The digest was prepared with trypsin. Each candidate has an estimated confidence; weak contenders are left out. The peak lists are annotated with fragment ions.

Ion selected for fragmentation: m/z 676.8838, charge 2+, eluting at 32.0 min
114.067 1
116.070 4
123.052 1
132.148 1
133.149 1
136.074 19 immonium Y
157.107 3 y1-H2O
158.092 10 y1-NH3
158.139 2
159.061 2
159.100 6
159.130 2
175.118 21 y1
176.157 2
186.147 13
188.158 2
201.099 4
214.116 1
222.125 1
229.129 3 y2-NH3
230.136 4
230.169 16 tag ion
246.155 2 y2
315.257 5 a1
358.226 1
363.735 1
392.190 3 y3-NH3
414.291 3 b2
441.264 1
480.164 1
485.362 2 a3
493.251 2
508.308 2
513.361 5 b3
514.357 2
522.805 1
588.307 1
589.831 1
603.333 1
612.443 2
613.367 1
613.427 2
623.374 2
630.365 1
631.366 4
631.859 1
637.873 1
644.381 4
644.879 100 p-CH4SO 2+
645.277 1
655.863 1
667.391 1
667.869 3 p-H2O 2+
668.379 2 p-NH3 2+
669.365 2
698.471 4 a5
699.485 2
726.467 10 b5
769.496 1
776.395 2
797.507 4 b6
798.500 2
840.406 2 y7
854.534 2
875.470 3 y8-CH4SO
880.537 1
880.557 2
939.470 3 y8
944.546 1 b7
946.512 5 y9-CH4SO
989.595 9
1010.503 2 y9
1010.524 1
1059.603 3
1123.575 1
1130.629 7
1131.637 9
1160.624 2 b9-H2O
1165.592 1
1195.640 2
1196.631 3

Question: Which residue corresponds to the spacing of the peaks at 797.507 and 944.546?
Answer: It works out to 147.039, which fits methionine (M) with oxidation (residue mass 147.035).

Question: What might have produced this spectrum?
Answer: (tmt)-LAVVNAM(ox)YAR (99%)

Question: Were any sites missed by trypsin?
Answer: None were missed.

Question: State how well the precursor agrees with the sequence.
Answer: Using the theoretical m/z of 676.8815, one obtains an error of +3.4 ppm.